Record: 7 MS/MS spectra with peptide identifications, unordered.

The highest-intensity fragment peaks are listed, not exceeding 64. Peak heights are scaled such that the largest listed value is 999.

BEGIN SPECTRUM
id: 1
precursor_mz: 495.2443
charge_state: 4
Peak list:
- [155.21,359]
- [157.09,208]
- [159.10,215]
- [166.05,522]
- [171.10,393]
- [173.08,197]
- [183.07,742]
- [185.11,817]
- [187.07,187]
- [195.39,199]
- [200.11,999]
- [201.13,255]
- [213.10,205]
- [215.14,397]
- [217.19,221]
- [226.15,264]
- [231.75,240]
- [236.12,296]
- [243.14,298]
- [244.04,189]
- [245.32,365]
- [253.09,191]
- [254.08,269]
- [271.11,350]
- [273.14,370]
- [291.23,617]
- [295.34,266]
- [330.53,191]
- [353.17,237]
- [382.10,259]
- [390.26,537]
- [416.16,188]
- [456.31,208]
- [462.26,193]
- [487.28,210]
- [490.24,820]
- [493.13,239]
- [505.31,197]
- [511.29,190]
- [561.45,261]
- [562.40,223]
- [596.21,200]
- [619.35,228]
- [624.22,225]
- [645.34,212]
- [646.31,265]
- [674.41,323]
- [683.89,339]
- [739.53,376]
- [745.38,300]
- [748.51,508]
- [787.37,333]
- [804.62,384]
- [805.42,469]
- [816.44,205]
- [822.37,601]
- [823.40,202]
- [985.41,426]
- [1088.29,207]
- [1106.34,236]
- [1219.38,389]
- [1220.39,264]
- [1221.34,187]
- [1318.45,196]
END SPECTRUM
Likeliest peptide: AQAVLEEDHYGMEDVK[Label:13C(6)15N(2)]K[Label:13C(6)15N(2)]
Certainty: near certain
Explained peaks: 155.21 (y1); 183.07 (b2-NH3); 200.11 (b2); 243.14 (a3); 253.09 (b3-H2O or y4++); 254.08 (b3-NH3); 271.11 (b3); 273.14 (y2-H2O); 291.23 (y2); 353.17 (b4-NH3); 390.26 (y3); 456.31 (y11+++); 487.28 (y4-H2O); 493.13 (y8++); 505.31 (y4); 619.35 (y10++); 683.89 (y11++); 748.51 (y12++); 804.62 (y13++); 822.37 (y7); 823.40 (y7 isotope); 985.41 (y8)

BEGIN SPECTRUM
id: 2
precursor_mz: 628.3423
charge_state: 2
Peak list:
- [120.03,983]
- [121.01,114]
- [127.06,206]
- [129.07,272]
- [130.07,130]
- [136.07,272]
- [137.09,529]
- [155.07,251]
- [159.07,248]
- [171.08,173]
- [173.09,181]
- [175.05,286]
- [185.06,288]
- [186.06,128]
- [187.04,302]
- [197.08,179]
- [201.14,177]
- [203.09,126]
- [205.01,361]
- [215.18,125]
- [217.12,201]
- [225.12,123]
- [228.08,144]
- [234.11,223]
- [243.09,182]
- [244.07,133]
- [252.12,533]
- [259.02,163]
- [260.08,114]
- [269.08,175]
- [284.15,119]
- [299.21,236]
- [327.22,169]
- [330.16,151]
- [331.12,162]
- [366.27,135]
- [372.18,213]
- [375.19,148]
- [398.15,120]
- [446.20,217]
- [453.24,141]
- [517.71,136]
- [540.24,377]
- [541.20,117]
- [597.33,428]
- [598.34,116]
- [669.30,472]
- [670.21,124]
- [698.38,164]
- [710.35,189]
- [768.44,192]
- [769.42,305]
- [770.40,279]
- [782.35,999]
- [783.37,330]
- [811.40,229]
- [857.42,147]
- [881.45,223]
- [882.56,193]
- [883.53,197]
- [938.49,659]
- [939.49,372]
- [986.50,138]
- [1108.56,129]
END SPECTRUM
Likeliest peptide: FGLGVLESSNPK[Label:13C(6)15N(2)]
Certainty: near certain
Explained peaks: 137.09 (y1-H2O); 155.07 (y1); 187.04 (b2-H2O); 205.01 (b2); 234.11 (y2-H2O); 252.12 (y2); 366.27 (y3); 375.19 (b4); 446.20 (a5); 453.24 (y4); 540.24 (y5); 541.20 (y5 isotope); 669.30 (y6); 670.21 (y6 isotope); 698.38 (b7-H2O); 782.35 (y7); 783.37 (y7 isotope); 881.45 (y8); 938.49 (y9); 939.49 (y9 isotope); 986.50 (b10-H2O); 1108.56 (y11)

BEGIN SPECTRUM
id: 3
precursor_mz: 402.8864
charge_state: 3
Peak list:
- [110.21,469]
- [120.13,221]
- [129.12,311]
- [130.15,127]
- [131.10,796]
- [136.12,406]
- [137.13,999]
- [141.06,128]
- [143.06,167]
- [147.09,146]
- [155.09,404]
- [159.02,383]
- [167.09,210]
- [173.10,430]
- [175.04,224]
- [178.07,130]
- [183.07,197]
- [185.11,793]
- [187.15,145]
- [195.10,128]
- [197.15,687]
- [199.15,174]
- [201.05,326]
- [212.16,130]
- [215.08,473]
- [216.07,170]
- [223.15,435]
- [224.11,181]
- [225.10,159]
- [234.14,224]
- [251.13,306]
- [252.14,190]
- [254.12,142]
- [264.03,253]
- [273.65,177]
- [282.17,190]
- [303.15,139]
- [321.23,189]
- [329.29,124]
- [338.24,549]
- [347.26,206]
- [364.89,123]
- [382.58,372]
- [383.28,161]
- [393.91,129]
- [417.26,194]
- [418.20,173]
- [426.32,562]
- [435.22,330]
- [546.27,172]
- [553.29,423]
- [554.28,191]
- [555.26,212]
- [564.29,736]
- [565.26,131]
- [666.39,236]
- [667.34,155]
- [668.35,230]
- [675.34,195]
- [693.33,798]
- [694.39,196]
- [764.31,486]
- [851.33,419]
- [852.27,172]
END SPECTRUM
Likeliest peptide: ELLSAEENK[Label:13C(6)15N(2)]R[Label:13C(6)15N(4)]
Certainty: near certain
Explained peaks: 167.09 (y1-H2O); 185.11 (y1); 215.08 (a2); 303.15 (y2-H2O); 321.23 (y2); 347.26 (y5++); 382.58 (y6++); 417.26 (y3-H2O or y7-H2O++); 426.32 (y7++); 435.22 (y3); 546.27 (y4-H2O); 564.29 (y4); 565.26 (y4 isotope); 675.34 (y5-H2O); 693.33 (y5); 694.39 (y5 isotope); 764.31 (y6); 851.33 (y7); 852.27 (y7 isotope)

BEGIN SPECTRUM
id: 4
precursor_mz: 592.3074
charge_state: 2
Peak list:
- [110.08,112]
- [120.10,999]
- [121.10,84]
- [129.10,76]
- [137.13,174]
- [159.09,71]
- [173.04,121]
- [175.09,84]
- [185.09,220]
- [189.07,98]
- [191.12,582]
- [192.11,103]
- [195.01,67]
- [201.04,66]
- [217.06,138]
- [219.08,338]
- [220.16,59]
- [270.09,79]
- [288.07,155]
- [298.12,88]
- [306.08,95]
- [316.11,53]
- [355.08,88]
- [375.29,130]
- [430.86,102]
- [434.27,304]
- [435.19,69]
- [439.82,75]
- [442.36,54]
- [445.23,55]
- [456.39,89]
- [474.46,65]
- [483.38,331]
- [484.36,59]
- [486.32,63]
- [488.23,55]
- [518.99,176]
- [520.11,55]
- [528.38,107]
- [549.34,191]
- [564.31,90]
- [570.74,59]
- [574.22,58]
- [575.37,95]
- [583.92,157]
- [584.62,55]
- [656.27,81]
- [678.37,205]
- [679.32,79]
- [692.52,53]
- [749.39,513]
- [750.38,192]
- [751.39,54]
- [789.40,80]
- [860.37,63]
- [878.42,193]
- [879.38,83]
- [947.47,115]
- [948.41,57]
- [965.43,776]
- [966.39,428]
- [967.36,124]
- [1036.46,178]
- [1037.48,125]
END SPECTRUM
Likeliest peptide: FASEAEDK[Label:13C(6)15N(2)]IR[Label:13C(6)15N(4)]
Certainty: near certain
Explained peaks: 185.09 (y1); 191.12 (a2); 201.04 (b2-H2O); 219.08 (b2); 288.07 (b3-H2O); 298.12 (y2); 306.08 (b3); 375.29 (y6++); 430.86 (y7-H2O++); 434.27 (y3); 435.19 (b4); 439.82 (y7++); 483.38 (y8++); 488.23 (b5-H2O); 518.99 (y9++); 549.34 (y4); 678.37 (y5); 679.32 (y5 isotope); 749.39 (y6); 750.38 (y6 isotope); 860.37 (y7-H2O); 878.42 (y7); 879.38 (y7 isotope); 947.47 (y8-H2O); 965.43 (y8); 966.39 (y8 isotope); 1036.46 (y9); 1037.48 (y9 isotope)

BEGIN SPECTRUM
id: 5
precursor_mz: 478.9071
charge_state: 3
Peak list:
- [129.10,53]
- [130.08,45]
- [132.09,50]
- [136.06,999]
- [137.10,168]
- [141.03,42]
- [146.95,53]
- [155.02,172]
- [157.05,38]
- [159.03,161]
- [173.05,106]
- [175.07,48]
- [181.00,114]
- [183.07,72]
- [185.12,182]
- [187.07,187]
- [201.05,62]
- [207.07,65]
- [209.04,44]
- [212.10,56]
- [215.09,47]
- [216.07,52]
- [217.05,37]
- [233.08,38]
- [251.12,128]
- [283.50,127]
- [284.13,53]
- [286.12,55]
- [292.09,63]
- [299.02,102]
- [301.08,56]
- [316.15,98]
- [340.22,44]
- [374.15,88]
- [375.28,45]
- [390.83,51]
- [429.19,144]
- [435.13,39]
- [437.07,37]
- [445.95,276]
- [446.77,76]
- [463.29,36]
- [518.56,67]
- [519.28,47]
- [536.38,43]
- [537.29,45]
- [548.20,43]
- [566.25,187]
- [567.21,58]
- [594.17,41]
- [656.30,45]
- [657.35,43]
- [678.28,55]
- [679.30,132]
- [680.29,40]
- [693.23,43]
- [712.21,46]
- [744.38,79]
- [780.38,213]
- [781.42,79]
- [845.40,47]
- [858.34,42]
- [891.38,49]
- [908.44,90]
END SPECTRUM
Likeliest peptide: EAYYQTLHLMR[Label:13C(6)15N(4)]
Certainty: near certain
Explained peaks: 136.06 (immonium Y); 159.03 (y2++); 173.05 (a2); 183.07 (b2-H2O); 185.12 (y1); 201.05 (b2); 215.09 (y3++); 299.02 (y2-NH3); 316.15 (y2); 340.22 (y5++); 390.83 (y6++); 429.19 (y3); 435.13 (b7++); 536.38 (y8++); 548.20 (y4-H2O); 566.25 (y4); 567.21 (y4 isotope); 679.30 (y5); 680.29 (y5 isotope); 780.38 (y6); 781.42 (y6 isotope); 908.44 (y7)

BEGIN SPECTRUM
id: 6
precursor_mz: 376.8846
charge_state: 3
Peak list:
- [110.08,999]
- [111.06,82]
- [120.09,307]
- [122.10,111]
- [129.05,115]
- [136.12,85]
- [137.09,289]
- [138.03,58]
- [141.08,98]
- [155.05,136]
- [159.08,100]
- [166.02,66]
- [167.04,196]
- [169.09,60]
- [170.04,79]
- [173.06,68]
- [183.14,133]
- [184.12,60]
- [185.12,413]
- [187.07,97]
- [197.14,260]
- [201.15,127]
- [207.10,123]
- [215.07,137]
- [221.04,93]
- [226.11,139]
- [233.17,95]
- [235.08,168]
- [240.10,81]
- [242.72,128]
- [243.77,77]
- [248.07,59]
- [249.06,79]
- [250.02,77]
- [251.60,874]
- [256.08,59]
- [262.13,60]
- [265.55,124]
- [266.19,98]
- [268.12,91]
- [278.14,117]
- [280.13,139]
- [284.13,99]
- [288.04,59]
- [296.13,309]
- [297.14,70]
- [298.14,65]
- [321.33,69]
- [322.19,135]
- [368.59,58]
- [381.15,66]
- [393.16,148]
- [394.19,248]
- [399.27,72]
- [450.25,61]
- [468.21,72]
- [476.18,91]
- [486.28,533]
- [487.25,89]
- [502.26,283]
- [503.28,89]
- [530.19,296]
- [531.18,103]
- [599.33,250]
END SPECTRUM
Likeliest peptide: R[Label:13C(6)15N(4)]EPHISTLR[Label:13C(6)15N(4)]
Certainty: near certain
Explained peaks: 110.08 (immonium H); 167.04 (y1-H2O); 185.12 (y1); 197.14 (b3++); 265.55 (b4++); 268.12 (a2); 280.13 (y2-H2O); 296.13 (b2); 322.19 (b5++); 381.15 (y3-H2O); 393.16 (b3); 399.27 (y3); 468.21 (y4-H2O); 486.28 (y4); 487.25 (y4 isotope); 530.19 (b4); 531.18 (b4 isotope); 599.33 (y5)

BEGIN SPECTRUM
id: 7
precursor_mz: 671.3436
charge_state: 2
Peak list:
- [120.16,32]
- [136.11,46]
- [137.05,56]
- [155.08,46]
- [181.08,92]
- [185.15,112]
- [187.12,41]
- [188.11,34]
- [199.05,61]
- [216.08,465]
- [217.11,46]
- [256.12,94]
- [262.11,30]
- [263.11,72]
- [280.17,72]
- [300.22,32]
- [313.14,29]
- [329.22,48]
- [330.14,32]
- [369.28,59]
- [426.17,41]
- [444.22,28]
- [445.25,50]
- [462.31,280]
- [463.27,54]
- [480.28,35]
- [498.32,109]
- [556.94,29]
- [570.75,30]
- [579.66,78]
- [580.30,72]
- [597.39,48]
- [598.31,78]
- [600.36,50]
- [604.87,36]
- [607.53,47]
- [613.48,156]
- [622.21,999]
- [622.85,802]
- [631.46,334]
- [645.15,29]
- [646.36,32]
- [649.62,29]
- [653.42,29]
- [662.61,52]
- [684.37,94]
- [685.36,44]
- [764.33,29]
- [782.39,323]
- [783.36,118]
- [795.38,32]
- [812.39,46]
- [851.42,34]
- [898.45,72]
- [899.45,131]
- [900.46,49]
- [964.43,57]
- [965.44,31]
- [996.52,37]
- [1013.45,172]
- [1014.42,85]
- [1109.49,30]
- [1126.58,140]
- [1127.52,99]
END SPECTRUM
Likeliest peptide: LR[Label:13C(6)15N(4)]LS[Phospho]PSPTSQR[Label:13C(6)15N(4)]
Certainty: very likely
Close rivals: LR[Label:13C(6)15N(4)]LSPS[Phospho]PTSQR[Label:13C(6)15N(4)] [long shot]
Explained peaks for the leading candidate: 185.15 (y1); 262.11 (b2-H2O); 263.11 (b2-NH3); 280.17 (b2); 313.14 (y2); 462.31 (b4-H3PO4); 463.27 (b4-H3PO4 isotope); 580.30 (y5-H2O); 598.31 (y5); 622.21 (precursor-H3PO4++); 646.36 (b6-H3PO4); 764.33 (y7-H2O); 782.39 (y7); 783.36 (y7 isotope); 851.42 (y8-H3PO4); 964.43 (y9-H3PO4); 965.44 (y9-H3PO4 isotope)

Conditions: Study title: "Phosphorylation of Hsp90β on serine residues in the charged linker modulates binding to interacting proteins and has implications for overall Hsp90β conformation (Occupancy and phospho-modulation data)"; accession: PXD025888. The analysed material came from Homo sapiens. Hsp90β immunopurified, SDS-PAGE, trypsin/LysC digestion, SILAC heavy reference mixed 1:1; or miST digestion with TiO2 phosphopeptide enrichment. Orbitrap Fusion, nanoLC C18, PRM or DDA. Instrument for these spectra: Orbitrap Fusion. MS2 resolution: low (0.5 m/z tolerance).